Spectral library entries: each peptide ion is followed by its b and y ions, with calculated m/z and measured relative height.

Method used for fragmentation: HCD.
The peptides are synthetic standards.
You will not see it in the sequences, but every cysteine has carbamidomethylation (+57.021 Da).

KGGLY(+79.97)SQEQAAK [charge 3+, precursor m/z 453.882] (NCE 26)
```text
599.259=1.000 "b(5)+"
356.229=0.840 "b(4)+"
546.288=0.840 "y(5)+"
814.349=0.390 "b(7)+"
417.246=0.380 "y(4)+"
147.113=0.370 "y(1)+"
686.291=0.360 "b(6)+"
218.150=0.290 "y(2)+"
289.187=0.290 "y(3)+"
674.347=0.170 "y(6)+"
761.379=0.100 "y(7)+"
943.392=0.100 "b(8)+"
343.649=0.070 "b(6)++"
472.200=0.070 "b(8)++"
607.266=0.060 "b(11)++"
```

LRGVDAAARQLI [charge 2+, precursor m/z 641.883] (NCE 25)
```text
541.309=1.000 "b(5)+"
585.341=0.867 "y(11)++"
742.457=0.867 "y(7)+"
455.764=0.267 "b(9)++"
576.336=0.267 "b(11)++"
1013.574=0.200 "y(10)+"
270.192=0.133 "b(2)+"
519.794=0.133 "b(10)++"
612.346=0.067 "b(6)+"
```

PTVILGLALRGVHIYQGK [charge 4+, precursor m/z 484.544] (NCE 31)
```text
706.412=1.000 "y(13)++"
762.954=0.940 "y(14)++"
819.496=0.490 "y(15)++"
495.256=0.340 "y(4)+"
621.359=0.300 "y(11)++"
199.108=0.270 "b(2)+"
508.972=0.170 "y(14)+++"
608.340=0.150 "y(5)+"
298.176=0.140 "b(3)+"
204.134=0.130 "y(2)+"
332.193=0.130 "y(3)+"
546.667=0.130 "y(15)+++"
677.901=0.130 "y(12)++"
411.260=0.120 "b(4)+"
471.277=0.120 "y(13)+++"
579.689=0.090 "y(16)+++"
664.414=0.090 "b(13)++"
147.113=0.080 "y(1)+"
585.841=0.080 "y(10)++"
613.372=0.070 "y(17)+++"
745.399=0.060 "y(6)+"
373.203=0.050 "y(6)++"
443.278=0.050 "b(13)+++"
452.270=0.050 "y(12)+++"
304.674=0.040 "y(5)++"
546.350=0.040 "b(11)++"
581.366=0.040 "b(6)+"
524.344=0.030 "b(5)+"
595.885=0.030 "b(12)++"
1190.762=0.030 "b(12)+"
414.575=0.020 "y(11)+++"
578.014=0.020 "b(16)+++"
869.030=0.020 "y(16)++"
901.489=0.020 "y(8)+"
802.488=0.010 "b(15)++"
```

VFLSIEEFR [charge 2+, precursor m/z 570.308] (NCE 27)
```text
247.144=1.000 "b(2)+"
893.473=0.840 "y(7)+"
780.389=0.730 "y(6)+"
580.273=0.250 "y(4)+"
693.357=0.210 "y(5)+"
360.228=0.110 "b(3)+"
447.240=0.100 "y(7)++"
1040.541=0.100 "y(8)+"
322.187=0.090 "y(2)+"
451.230=0.070 "y(3)+"
520.774=0.030 "y(8)++"
175.119=0.020 "y(1)+"
347.182=0.020 "y(5)++"
```

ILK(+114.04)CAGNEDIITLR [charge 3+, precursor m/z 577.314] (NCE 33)
```text
502.335=1.000 "y(4)+"
389.251=0.590 "y(3)+"
730.446=0.530 "y(6)+"
615.419=0.490 "y(5)+"
227.175=0.230 "b(2)+"
859.488=0.180 "y(7)+"
175.119=0.160 "y(1)+"
1101.590=0.150 "y(10)+"
752.383=0.140 "y(12)++"
469.313=0.120 "b(3)+"
1030.553=0.120 "y(9)+"
1261.620=0.120 "y(11)+"
1115.515=0.100 "b(9)+"
288.203=0.090 "y(2)+"
973.531=0.070 "y(8)+"
700.381=0.060 "b(5)+"
808.925=0.030 "y(13)++"
871.445=0.030 "b(7)+"
251.671=0.020 "y(4)++"
500.748=0.020 "b(8)++"
558.261=0.020 "b(9)++"
629.344=0.020 "b(4)+"
1000.488=0.020 "b(8)+"
1228.599=0.020 "b(10)+"
436.226=0.010 "b(7)++"
```

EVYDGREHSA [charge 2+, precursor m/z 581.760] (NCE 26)
```text
934.401=1.000 "y(8)+"
467.704=0.583 "y(8)++"
771.338=0.354 "y(7)+"
229.118=0.312 "b(2)+"
493.720=0.292 "b(8)++"
656.311=0.292 "y(6)+"
537.236=0.250 "b(9)++"
177.087=0.167 "y(2)+"
517.239=0.146 "y(9)++"
986.433=0.125 "b(8)+"
328.659=0.083 "y(6)++"
386.173=0.062 "y(7)++"
849.374=0.042 "b(7)+"
314.146=0.021 "y(3)+"
392.182=0.021 "b(3)+"
507.209=0.021 "b(4)+"
```